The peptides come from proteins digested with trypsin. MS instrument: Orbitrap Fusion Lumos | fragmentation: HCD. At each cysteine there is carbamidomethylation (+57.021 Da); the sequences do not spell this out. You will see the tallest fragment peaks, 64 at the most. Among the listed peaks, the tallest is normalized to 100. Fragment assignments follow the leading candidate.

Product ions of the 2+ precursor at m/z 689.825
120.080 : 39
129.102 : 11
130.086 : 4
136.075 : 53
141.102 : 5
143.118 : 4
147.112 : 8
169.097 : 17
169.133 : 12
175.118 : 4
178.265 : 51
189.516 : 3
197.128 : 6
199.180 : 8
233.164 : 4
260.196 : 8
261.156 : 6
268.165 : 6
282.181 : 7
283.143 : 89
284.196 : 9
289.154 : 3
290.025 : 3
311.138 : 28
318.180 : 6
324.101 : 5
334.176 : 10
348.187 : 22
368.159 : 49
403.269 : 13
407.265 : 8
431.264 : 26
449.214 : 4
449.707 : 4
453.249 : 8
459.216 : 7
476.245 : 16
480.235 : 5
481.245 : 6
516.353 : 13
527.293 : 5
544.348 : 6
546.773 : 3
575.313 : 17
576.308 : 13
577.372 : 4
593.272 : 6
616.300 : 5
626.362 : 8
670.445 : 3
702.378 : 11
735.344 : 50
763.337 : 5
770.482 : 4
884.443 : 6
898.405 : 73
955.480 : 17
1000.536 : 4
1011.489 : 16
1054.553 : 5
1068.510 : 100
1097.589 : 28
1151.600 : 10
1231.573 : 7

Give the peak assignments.
147.112 [y1], 261.156 [y2], 575.313 [y5], 735.344 [y6], 898.405 [y7], 449.707 [y7^2], 334.176 [b3], 481.245 [b4], 129.102 [y1-18], 130.086 [y1-17], 143.118 [a2], 453.249 [a4], 120.080 [immonium F], 136.075 [immonium Y]

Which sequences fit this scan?
VAYFYCLSNNK
Confidence: near certain